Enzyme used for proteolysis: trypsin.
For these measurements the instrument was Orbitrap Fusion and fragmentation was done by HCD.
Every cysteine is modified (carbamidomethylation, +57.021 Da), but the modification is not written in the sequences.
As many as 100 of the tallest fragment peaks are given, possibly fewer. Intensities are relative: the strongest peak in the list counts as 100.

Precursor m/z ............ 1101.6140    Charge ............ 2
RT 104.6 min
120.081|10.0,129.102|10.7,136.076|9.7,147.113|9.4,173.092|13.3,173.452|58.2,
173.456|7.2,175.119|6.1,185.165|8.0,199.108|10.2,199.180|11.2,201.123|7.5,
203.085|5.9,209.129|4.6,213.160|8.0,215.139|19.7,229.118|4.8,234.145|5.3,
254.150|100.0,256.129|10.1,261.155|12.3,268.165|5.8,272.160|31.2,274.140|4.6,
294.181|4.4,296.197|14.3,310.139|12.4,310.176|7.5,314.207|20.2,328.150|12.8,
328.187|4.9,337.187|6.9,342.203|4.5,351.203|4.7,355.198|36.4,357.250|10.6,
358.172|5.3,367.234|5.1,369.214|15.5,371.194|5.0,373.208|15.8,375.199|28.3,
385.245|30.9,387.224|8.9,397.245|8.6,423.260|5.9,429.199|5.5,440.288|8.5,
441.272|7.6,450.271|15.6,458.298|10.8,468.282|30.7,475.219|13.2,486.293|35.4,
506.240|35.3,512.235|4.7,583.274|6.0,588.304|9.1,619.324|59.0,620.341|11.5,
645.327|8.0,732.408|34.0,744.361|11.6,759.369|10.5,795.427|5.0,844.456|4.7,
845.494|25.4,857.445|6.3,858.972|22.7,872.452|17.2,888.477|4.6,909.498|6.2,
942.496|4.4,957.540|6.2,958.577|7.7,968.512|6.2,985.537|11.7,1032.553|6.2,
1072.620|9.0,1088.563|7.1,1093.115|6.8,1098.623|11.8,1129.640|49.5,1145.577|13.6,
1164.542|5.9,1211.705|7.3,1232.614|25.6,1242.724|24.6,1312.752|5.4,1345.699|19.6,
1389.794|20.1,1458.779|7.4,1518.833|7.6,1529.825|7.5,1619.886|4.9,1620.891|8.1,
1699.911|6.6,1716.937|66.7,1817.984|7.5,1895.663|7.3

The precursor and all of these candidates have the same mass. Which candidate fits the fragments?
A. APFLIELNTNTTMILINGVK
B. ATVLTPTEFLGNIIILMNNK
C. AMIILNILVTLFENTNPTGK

Selected: B, ATVLTPTEFLGNIIILMNNK.

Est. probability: 0.99
Fragment annotation:
147.113,y1+
261.155,y2+
375.199,y3+
506.240,y4+
619.324,y5+
732.408,y6+
845.494,y7+
958.577,y8+
1072.620,y9+
1129.640,y10+
1242.724,y11+
1389.794,y12+
1518.833,y13+
1619.886,y14+
1716.937,y15+
858.972,y15++
1817.984,y16+
909.498,y16++
173.092,b2+
272.160,b3+
385.245,b4+
486.293,b5+
129.102,y1-H2O+
358.172,y3-NH3+
1699.911,y15-NH3+
254.150,b3-H2O+
367.234,b4-H2O+
468.282,b5-H2O+
795.427,b8-H2O+
942.496,b9-H2O+
357.250,a4+
458.298,a5+
185.165,internal VL-CO
199.108,internal TP
201.123,internal TV
213.160,internal VL
215.139,internal LT
296.197,internal TVL-H2O
310.139,internal PTE-H2O
314.207,internal TVL
328.150,internal PTE
429.199,internal TPTE
475.219,internal PTEF
588.304,internal PTEFL
645.327,internal PTEFLG
120.081,immonium F
1620.891,y14+ 13C